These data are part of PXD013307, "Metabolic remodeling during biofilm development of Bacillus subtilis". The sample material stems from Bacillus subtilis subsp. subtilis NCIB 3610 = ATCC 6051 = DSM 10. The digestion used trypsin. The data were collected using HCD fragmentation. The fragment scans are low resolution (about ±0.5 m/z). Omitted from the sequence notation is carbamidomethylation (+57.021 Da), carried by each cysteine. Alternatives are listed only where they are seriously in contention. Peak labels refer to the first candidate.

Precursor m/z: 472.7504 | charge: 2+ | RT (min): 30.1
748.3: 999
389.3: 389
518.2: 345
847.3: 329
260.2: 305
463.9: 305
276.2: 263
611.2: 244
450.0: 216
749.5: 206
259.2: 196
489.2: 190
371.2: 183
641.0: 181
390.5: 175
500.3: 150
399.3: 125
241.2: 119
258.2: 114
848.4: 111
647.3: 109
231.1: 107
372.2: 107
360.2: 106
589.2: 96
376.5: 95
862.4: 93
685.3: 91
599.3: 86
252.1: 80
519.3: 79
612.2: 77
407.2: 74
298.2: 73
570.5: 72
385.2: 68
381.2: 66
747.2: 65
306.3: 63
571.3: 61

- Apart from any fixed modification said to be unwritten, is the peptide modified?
  No, none to report.

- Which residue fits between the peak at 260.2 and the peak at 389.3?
  The peaks are 129.1 apart, matching glutamate (E) with residue mass 129.0.

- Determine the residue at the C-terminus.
  Lysine, i.e. K.

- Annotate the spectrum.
  260.2 [y2]; 389.3 [y3]; 518.2 [y4]; 647.3 [y5]; 748.3 [y6]; 847.3 [y7]; 298.2 [b3]; 685.3 [b6]; 371.2 [y3-H2O]; 463.9 [p-H2O(2+)]; 519.3 [y4 13C]; 749.5 [y6 13C]; 848.4 [y7 13C]

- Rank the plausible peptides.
  PVTEEELK, almost certain

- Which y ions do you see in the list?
  y2, y3, y4, y5, y6 and y7.